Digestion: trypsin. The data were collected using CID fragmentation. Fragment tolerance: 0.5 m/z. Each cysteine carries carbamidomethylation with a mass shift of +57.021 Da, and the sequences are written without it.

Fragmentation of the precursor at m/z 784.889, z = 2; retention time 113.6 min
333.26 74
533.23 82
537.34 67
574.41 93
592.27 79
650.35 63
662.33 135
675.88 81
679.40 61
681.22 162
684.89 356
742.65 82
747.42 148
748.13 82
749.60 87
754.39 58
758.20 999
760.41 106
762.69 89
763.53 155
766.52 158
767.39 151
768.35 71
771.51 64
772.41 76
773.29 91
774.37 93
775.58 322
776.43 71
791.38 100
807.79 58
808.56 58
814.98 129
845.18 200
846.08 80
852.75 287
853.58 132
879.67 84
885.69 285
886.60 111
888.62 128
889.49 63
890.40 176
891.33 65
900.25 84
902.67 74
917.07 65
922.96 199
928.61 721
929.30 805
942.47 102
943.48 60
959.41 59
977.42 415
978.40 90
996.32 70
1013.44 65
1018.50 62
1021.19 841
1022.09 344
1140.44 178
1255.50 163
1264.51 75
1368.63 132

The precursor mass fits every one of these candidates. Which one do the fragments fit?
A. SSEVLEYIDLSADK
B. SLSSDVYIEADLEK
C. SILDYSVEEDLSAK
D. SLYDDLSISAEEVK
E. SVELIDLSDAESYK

It's C: SILDYSVEEDLSAK. Matches (b and y ions) = 3 for A, 2 for B, 12 for C, 4 for D and 1 for E.

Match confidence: 99%
Marked peaks:
| m/z | ion |
|---|---|
| 977.42 | y9 |
| 684.89 | y12(2+) |
| 775.58 | parent-H2O(2+) |
| 1140.44 | y10 |
| 890.40 | y8 |
| 1255.50 | y11 |
| 662.33 | y6 |
| 1368.63 | y12 |
| 760.41 | b7-H2O |
| 791.38 | y7 |
| 774.37 | y7-NH3 |
| 773.29 | y7-H2O |
| 978.40 | y9 isotope |
| 533.23 | y5 |
| 592.27 | b5 |
| 1264.51 | b11 |
| 891.33 | y8 isotope |
| 1018.50 | b9-H2O |
| 679.40 | b6 |
| 959.41 | y9-H2O |